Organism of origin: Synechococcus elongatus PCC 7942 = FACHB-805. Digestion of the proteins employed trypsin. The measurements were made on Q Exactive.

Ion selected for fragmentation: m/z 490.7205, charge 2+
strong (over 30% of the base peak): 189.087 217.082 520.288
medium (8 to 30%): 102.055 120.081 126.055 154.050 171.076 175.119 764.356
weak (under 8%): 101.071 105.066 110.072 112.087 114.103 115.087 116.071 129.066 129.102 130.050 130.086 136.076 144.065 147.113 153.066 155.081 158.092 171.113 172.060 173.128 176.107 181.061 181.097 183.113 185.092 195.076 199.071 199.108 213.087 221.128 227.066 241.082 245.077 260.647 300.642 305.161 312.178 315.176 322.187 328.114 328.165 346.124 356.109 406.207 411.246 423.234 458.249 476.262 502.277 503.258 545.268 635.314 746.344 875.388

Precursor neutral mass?
Subtract 1.00728 from the m/z and multiply the result by 2: 979.426 Da.

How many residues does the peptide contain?
8 residues long.

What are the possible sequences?
SEEDPTFR (99%)

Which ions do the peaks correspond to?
{"y1": 175.119, "y2": 322.187, "y3": 423.234, "y4": 520.288, "y4++": 260.647, "y5": 635.314, "y6": 764.356, "b2": 217.082, "b3": 346.124, "y1-NH3": 158.092, "y2-NH3": 305.161, "y3-NH3": 406.207, "y4-H2O": 502.277, "y4-NH3": 503.258, "y6-H2O": 746.344, "y7-H2O": 875.388, "b2-H2O": 199.071, "b3-H2O": 328.114, "a2": 189.087, "internal PT-CO": 171.113, "internal PT-H2O": 181.097, "internal DP-CO": 185.092, "internal PT": 199.108, "internal DP": 213.087, "internal ED-H2O": 227.066, "internal ED": 245.077, "imm. E": 102.055, "imm. R-NH3": 112.087, "imm. F": 120.081}

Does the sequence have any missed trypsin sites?
The peptide contains none.